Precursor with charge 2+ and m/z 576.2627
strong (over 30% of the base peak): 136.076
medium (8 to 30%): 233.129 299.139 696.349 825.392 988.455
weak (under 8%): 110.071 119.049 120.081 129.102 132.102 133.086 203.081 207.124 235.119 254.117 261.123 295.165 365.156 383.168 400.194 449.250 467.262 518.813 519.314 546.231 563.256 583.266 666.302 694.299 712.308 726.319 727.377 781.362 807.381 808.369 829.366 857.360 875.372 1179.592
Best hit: YYENRMYL
Estimated confidence: secure
Molecular formula: C53H74N12O15S
Mass error: -0.8 ppm
Matched intensity: 70%
Backbone bonds with an ion: 6 of 7
Neutral mass: 1150.511 Da
Order not fixed by the main ion series: N4-R5
Fragment assignments: 132.102 [y1], 295.165 [y2], 696.349 [y5], 825.392 [y6], 988.455 [y7], 726.319 [b5], 857.360 [b6], 807.381 [y6-18], 808.369 [y6-17], 299.139 [a2], 829.366 [a6], 400.194 [int ENR], 563.256 [int YENR], 136.076 [Imm-Y]

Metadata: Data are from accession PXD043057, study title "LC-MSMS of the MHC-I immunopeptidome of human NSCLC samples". Species sampled: Homo sapiens. Conditions of this sample: material: lung tumor tissue; clinical group: non-small cell lung carcinoma; extract: MHC class I immunoprecipitation (W6/32), eluted peptides. The experiment did not involve protease digestion of the sample. Tandem mass spectra were obtained on orbitrap.